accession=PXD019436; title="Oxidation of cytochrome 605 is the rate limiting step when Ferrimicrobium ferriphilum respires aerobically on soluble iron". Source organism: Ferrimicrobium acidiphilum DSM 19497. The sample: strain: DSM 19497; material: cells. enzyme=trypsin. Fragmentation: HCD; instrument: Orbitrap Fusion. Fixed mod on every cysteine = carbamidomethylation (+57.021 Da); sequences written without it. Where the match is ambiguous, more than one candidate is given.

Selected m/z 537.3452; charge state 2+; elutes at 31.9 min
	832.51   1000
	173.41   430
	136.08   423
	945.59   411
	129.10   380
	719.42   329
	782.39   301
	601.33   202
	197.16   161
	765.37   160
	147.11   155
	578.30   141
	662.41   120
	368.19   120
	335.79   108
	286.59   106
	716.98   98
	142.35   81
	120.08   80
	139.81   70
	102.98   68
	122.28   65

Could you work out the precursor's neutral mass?
The calculation (m/z − 1.00728) × 2 returns 1072.676 Da.

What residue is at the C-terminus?
Arginine (R).

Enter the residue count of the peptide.
Its length is 9 residues.

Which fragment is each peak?
- y5, 662.41
- y6, 719.42
- y7, 832.51
- y8, 945.59
- immonium F, 120.08

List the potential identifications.
KIIGNLFIR
Est. probability: 99%
Alternative assignments: n/a

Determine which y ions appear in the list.
y5, y6, y7 and y8.

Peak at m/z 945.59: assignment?
The peak at m/z 945.59 comes from y8, that is, the last 8 residues (IIGNLFIR), charge 1+.

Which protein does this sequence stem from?
GMP synthase [glutamine-hydrolyzing] (guaA, A0A0D8FXT2), residues 301 to 309.

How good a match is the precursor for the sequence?
theoretical_mz=537.3451; error=+0.1 ppm.